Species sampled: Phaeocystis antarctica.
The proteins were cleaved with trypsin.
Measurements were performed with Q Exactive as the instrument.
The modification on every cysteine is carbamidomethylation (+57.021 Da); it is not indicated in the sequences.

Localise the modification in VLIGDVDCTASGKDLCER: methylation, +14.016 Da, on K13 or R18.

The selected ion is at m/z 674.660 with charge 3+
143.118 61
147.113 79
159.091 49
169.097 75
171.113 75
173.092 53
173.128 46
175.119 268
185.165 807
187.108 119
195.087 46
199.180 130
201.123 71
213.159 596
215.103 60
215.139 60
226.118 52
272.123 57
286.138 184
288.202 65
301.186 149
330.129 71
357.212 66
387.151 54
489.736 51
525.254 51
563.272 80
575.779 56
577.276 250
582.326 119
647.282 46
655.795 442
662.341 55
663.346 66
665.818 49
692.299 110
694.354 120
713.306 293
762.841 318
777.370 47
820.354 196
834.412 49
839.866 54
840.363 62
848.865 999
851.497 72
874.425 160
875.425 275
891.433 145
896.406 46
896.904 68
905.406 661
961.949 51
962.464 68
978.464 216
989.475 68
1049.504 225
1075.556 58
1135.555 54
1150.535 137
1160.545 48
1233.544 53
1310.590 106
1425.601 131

It sits on K13: VLIGDVDCTASGK[Methyl]DLCER. Ion(s) y1 at 175.119, y4 at 577.276 and y5 at 692.299: match for K13, no match for R18.

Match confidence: 85%
Fragment annotation: 143.12 -> internal IG-CO, 171.11 -> internal IG, 173.09 -> internal TA, 175.12 -> y1, 185.17 -> a2, 187.11 -> internal DV-CO, 213.16 -> b2, 215.10 -> internal DV, 272.12 -> internal GDV, 286.14 -> internal IGD, 330.13 -> internal DVD, 387.15 -> internal GDVD, 489.74 -> y8^2+, 525.25 -> y9^2+, 575.78 -> y10^2+, 577.28 -> y4, 647.28 -> y11-NH3^2+, 655.80 -> y11^2+, 692.30 -> y5, 713.31 -> y12^2+, 762.84 -> y13^2+, 820.35 -> y14^2+, 834.41 -> y6, 839.87 -> y15-H2O^2+, 840.36 -> y15-H2O^2+ iso1, 848.87 -> y15^2+, 891.43 -> y7, 896.41 -> y16-H2O^2+, 896.90 -> y16-H2O^2+ iso1, 905.41 -> y16^2+, 961.95 -> y17^2+, 978.46 -> y8, 1049.50 -> y9, 1310.59 -> y11, 1425.60 -> y12